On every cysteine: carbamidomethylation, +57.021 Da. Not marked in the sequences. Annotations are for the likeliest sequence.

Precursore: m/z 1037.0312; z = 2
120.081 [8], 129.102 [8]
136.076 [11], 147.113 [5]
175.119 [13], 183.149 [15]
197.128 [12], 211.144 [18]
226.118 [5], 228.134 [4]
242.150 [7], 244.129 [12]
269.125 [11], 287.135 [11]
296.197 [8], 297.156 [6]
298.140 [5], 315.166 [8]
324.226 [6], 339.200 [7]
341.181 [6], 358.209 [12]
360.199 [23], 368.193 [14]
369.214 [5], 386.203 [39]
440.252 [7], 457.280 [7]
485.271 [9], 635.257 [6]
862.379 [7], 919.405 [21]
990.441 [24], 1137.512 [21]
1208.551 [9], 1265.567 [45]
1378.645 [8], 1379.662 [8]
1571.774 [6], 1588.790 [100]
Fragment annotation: 120.081 (immonium F) | 175.119 (y1) | 183.149 (PL-CO internal) | 197.128 (VP internal) | 211.144 (PL internal) | 226.118 (VSG-H2O internal) | 228.134 (GAV internal) | 242.150 (b3) | 244.129 (VSG internal) | 315.166 (AVSG internal) | 324.226 (PLL internal) | 341.181 (SGVP internal) | 358.209 (a5) | 360.199 (y3) | 368.193 (b5-H2O) | 386.203 (b5) | 457.280 (a6) | 485.271 (b6) | 635.257 (y5) | 862.379 (y8) | 919.405 (y9) | 990.441 (y10) | 1137.512 (y11) | 1208.551 (y12) | 1265.567 (y13) | 1378.645 (y14) | 1571.774 (y16-NH3) | 1588.790 (y16)
Match: AAVSGVPLLGAFAGGAVCDNAR (confidence 0.99)
PTMs: only the fixed ones
Theoretical neutral mass: 2072.0473 Da
Precursor mass error: +0.3 ppm
Backbone bonds with an ion: 13 of 21
Species: Spodoptera frugiperda
Observed mass: 2072.048 Da
Order not fixed by the main ion series: A1-V3, S4-G5, P7-L8, G15-V17, C18-D19, N20-A21

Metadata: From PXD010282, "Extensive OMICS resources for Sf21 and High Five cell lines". Species listed for the study: Spodoptera frugiperda and Trichoplusia ni. Sample details: strain: Sf21; material: cells; extract: tryptic peptides, high pH reversed-phase prefractionated; method: MaxQuant Andromeda peak list, HCD FTMS. Protease for the digest: trypsin. The software merged each recognised isotope cluster into one peak at charge 1.